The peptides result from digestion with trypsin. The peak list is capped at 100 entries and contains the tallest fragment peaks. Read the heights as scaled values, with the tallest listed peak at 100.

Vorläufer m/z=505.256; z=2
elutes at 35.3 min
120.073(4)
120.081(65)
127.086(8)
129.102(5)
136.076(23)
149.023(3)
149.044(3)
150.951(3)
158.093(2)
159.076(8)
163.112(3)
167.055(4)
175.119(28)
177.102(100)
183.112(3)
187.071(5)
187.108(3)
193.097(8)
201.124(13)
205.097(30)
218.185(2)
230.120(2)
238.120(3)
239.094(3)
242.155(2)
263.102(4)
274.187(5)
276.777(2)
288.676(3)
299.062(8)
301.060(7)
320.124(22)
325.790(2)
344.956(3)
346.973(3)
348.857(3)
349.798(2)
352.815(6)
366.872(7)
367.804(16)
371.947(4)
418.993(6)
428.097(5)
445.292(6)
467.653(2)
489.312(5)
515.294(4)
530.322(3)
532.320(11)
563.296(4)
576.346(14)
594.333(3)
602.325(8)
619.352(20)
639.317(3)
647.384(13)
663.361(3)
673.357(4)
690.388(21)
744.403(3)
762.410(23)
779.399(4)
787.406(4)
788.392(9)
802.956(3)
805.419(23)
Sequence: GFDASSK[+43.0058]VR
Conf.: 90%
Chemical formula: C42H68N14O15; Theoretical neutral mass: 1008.4989 Da; Share of listed intensity explained: 60%; Source protein: Dynein heavy chain, cytoplasmic (PTSG_06350, F2UCN3); Protein positions: 3985-3993; Protein's organism: Salpingoeca rosetta; Order not shown by the fragments: G1-F2
Assigned peaks: 175.119: y1, 274.187: y2, 445.292: y3, 532.320: y4, 619.352: y5, 690.388: y6, 805.419: y7, 205.097: b2, 320.124: b3, 158.093: y1-NH3, 515.294: y4-NH3, 602.325: y5-NH3, 673.357: y6-NH3, 787.406: y7-H2O, 788.392: y7-NH3, 177.102: a2, 159.076: int AS, 187.071: int DA, 263.102: int FD, 120.081: immonium F